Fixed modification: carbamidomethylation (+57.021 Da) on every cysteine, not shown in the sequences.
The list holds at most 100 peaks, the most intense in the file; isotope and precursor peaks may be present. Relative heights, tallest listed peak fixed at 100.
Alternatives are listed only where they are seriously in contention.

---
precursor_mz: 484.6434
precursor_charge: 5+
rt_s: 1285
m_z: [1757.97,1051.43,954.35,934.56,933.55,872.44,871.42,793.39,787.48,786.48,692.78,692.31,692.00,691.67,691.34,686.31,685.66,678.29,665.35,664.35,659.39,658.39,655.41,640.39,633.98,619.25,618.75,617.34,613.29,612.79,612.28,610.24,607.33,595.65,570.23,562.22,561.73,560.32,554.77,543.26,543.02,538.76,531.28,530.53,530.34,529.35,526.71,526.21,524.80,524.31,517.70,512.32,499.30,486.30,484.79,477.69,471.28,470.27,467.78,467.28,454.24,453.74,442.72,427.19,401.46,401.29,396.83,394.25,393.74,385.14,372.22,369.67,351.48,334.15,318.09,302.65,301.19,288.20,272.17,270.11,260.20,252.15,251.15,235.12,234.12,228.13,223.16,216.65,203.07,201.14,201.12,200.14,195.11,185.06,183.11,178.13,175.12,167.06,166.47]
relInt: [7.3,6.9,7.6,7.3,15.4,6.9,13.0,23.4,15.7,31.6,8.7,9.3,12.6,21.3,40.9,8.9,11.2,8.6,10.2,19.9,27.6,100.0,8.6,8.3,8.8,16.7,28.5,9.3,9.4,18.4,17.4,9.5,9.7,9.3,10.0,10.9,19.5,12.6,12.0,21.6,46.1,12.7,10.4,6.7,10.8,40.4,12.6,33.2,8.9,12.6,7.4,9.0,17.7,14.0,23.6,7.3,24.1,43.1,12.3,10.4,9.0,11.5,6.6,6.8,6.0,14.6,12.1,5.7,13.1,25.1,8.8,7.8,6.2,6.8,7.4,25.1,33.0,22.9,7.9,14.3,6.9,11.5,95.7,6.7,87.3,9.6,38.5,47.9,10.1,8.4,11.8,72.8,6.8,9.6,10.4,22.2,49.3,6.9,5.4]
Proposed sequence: IHPGDDSGRHNDANFKEQLLR (very high)
Monoisotopic mass: 2418.1789 Da
Mass error: +0.7 ppm
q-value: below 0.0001
Source protein: T-complex protein 1 subunit beta (EmuJ_000702700, A0A068Y3Z8)
Protein positions: 222-242
Organism: Echinococcus multilocularis
Observed mass: 2418.181 Da
Peak assignments:
y1: 175.12
y2: 288.20
y3: 401.29
y4: 529.35
y5: 658.39
y6: 786.48
y6++: 393.74
y7: 933.55
y7++: 467.28
y8++: 524.31
y10++: 617.34
y15+++: 595.65
y16+++: 633.98
y18+++: 691.34
b2: 251.15
y4-NH3: 512.32
y5-H2O: 640.39
b13-NH3++: 678.29
a2: 223.16
int(PGD): 270.11
int(DDS): 318.09
int(PGDD): 385.14
b2 isotope: 252.15
y6++ isotope: 394.25
y7++ isotope: 467.78
y5 isotope: 659.39
y18+++ isotope: 691.67
y18+++ 2nd isotope: 692.00
y7 isotope: 934.56

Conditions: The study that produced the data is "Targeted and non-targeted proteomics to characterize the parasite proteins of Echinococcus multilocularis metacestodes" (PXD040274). Biological source: Echinococcus multilocularis. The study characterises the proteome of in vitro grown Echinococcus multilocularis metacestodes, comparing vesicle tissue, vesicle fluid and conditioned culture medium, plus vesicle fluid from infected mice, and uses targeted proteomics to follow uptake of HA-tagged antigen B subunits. Enzyme used for proteolysis: trypsin. Note that fragmentation was by HCD.